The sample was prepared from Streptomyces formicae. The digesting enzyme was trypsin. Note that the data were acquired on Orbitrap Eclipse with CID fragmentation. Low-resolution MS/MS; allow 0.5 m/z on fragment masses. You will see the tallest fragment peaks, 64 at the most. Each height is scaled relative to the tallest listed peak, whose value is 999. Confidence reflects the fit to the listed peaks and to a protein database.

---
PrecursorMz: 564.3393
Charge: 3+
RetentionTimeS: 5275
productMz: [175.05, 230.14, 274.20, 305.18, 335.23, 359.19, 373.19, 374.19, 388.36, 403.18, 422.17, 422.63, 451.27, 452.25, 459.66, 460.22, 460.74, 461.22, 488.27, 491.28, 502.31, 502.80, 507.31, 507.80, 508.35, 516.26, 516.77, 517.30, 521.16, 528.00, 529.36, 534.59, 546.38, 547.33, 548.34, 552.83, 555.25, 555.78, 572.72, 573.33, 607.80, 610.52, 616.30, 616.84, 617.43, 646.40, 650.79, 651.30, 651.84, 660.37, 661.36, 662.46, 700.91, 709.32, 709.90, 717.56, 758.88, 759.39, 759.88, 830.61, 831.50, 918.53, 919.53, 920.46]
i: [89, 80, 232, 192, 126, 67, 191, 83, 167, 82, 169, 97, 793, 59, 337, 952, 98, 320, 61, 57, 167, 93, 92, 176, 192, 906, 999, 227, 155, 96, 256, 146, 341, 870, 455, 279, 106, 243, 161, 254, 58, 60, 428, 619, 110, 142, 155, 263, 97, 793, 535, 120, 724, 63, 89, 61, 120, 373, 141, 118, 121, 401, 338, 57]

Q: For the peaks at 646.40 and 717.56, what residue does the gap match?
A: Gap: 71.16 | Match: alanine (A) | Residue mass: 71.04

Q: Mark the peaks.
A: y1+ +R 175.05, y2+ +V 274.20, y3+ +V 373.19, y4+ +S 460.22, y5+ +S 547.33, y6+ +L 660.37, y8+ +GI 830.61, y10++ +SG 488.27, b3+ +[TMTpro]-VIE 646.40, b4+ +A 717.56, b4++ 359.19, b7+ +SGG 918.53, b7++ 459.66, b8++ +I 516.77, b9++ +L 573.33, b10++ +S 616.84, b12++ +SV 709.90, b13++ +V 759.39, b8-H2O++ 507.31

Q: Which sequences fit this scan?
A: [TMTpro]-VIEASGGILSSVVR
Confidence in the match: 0.99

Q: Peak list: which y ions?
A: y1, y2, y3, y4, y5, y6, y8 and y10.